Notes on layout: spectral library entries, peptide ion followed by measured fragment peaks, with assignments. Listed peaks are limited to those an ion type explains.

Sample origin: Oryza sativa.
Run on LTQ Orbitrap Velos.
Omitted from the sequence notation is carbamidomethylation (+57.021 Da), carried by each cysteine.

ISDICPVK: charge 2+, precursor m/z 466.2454
129.102 272 y1-H2O
130.086 83 y1-NH3
147.112 211 y1
169.133 102 int PV-CO
173.128 614 a2
175.071 45 int SD-CO
197.127 129 int PV
201.123 356 b2
203.066 57 int SD
246.180 44 y2
343.233 400 y3
616.340 643 y5
713.353 38 y6-H2O
731.365 637 y6
800.385 86 y7-H2O
801.382 87 y7-NH3
818.397 999 y7
Certainty: high

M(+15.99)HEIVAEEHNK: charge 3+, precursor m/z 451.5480
102.055 432 imm(E)
110.072 806 imm(H)
129.102 233 y1-H2O
130.086 125 y1-NH3
147.113 141 y1
173.092 93 int AE-CO
199.611 66 y3^2+
201.087 110 int AE
221.103 422 b2-CH4SO
239.114 77 int HE-CO
244.129 85 y2-NH3
249.098 159 int HE-H2O
252.109 235 int HN
255.127 131 y4-H2O^2+
261.155 443 y2
267.110 267 int HE
285.101 659 b2
319.648 179 y5-H2O^2+
350.146 266 b3-CH4SO
364.172 157 y6^2+
378.142 106 int EEH-H2O
380.197 92 int HEI
381.150 83 int EHN
381.190 96 y3-NH3
396.150 138 int EEH
398.214 405 y3
402.535 92 y10^3+
414.144 999 b3
463.229 235 b4-CH4SO
467.188 152 int AEEH
499.233 249 a4
509.249 178 y4-H2O
527.227 957 b4
562.300 78 b5-CH4SO
626.297 281 b5
638.289 155 y5-H2O
639.283 72 y5-H2O M+1
656.299 334 y5
697.331 93 b6
709.325 80 y6-H2O
710.312 95 y6-NH3
727.336 633 y6
Certainty: high